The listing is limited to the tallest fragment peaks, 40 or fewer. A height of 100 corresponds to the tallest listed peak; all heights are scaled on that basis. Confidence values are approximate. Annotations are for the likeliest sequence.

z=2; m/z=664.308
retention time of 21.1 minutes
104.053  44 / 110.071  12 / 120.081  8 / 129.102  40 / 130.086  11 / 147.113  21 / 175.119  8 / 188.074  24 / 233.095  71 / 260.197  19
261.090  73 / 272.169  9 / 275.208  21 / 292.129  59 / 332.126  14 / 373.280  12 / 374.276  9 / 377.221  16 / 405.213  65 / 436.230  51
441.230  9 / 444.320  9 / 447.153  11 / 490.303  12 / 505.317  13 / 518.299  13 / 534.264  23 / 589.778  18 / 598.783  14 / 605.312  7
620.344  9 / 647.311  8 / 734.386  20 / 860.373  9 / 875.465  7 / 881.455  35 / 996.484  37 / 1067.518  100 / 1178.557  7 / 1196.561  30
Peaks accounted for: y1 +K 147.113; y2 +K 275.208; y3 +V 374.276; y4 +M 505.317; y5 +D 620.344; y6 +N 734.386; y7 +F 881.455; y7²⁺ 441.230; y8 +D 996.484; y9 +A 1067.518; y9²⁺ 534.264; y10 +E 1196.561; y10²⁺ 598.783; b2 +ME 261.090; b3 +A 332.126; b4 +D 447.153; y1-H2O 129.102; y1-NH3 130.086; y10-H2O 1178.557; y10-H2O²⁺ 589.778; a2 233.095; Imm-M 104.053; Imm-F 120.081
Putative peptide: MEADFNDMVKK - near certain, 99%
Mods: none
Theoretical neutral mass: 1326.5948 Da
Matched intensity: 65%
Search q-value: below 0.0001
From protein: OmpH family outer membrane protein (CXU22_01615, A0A2N8HG44)
Organism: Akkermansia muciniphila
Precursor neutral mass: 1326.601 Da
Residues whose order the peaks leave open: none

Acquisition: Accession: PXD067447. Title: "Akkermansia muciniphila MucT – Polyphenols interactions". Sample from Akkermansia muciniphila ATCC BAA-835. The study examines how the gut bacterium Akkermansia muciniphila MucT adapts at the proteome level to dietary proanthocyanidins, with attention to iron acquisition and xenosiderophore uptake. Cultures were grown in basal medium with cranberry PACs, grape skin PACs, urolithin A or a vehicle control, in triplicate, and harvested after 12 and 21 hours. Sample details: strain: MucT (ATCC BAA-835); material: cells; medium: basal medium; treatment: vehicle control; time: 12 h. Digestion: trypsin. The instrument was Orbitrap Exploris 480, and the fragmentation method was HCD.